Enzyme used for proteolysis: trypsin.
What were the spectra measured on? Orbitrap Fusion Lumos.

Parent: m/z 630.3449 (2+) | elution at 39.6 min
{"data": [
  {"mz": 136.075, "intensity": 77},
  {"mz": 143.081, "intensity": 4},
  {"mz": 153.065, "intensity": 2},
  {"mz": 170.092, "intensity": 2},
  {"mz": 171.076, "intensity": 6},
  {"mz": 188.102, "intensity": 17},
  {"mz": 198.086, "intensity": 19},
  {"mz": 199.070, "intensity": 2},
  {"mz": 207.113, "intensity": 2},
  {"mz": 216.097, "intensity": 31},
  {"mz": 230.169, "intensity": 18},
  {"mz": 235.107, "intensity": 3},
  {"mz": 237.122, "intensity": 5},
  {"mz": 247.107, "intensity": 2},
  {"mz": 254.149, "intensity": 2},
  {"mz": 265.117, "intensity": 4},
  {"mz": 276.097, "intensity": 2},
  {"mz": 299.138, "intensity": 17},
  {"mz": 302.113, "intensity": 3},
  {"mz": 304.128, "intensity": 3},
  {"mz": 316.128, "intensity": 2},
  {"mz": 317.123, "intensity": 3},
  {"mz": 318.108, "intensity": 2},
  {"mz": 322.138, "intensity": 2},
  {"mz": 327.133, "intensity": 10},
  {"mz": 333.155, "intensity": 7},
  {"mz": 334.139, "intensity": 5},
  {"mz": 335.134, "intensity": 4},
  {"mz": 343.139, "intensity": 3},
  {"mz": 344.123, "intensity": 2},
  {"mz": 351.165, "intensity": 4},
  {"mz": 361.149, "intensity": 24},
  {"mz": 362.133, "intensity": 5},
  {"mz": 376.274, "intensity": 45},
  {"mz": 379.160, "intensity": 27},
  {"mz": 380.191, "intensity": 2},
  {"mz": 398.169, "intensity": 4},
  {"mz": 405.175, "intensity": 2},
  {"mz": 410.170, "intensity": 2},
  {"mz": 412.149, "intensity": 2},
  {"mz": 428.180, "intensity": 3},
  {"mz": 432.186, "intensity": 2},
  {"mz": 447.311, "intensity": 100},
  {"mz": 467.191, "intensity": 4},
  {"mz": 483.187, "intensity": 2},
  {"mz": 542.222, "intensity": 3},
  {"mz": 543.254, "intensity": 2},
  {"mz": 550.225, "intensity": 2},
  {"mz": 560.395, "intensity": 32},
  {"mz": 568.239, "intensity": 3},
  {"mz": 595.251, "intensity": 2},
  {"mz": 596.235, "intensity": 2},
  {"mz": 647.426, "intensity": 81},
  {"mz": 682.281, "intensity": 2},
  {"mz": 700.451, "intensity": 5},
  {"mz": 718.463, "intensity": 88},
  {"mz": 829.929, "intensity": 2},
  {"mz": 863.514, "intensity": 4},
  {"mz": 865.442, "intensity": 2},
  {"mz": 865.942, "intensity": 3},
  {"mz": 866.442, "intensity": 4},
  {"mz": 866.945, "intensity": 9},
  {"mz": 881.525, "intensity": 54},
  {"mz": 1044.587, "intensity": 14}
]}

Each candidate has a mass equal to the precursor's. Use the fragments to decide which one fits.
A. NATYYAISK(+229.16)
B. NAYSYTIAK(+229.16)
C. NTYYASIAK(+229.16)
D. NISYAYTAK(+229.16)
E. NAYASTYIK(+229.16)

C
b and y ions with a match: 2 for A, 3 for B, 10 for C, 2 for D and 1 for E.

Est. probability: 99%
Fragment matches: [(376.274, "y1"), (447.311, "y2"), (560.395, "y3"), (647.426, "y4"), (718.463, "y5"), (881.525, "y6"), (1044.587, "y7"), (216.097, "b2"), (379.160, "b3"), (542.222, "b4"), (700.451, "y5-H2O"), (863.514, "y6-H2O"), (198.086, "b2-H2O"), (199.070, "b2-NH3"), (361.149, "b3-H2O"), (362.133, "b3-NH3"), (595.251, "b5-H2O"), (596.235, "b5-NH3"), (682.281, "b6-H2O"), (188.102, "a2"), (351.165, "a3"), (207.113, "internal YA-CO"), (235.107, "internal YA"), (237.122, "internal TY-CO"), (247.107, "internal TY-H2O"), (265.117, "internal TY"), (299.138, "internal YY-CO"), (304.128, "internal YAS-H2O"), (322.138, "internal YAS"), (327.133, "internal YY"), (398.169, "internal YYA"), (410.170, "internal TYY-H2O"), (428.180, "internal TYY"), (136.075, "imm(Y)"), (230.169, "whole tag")]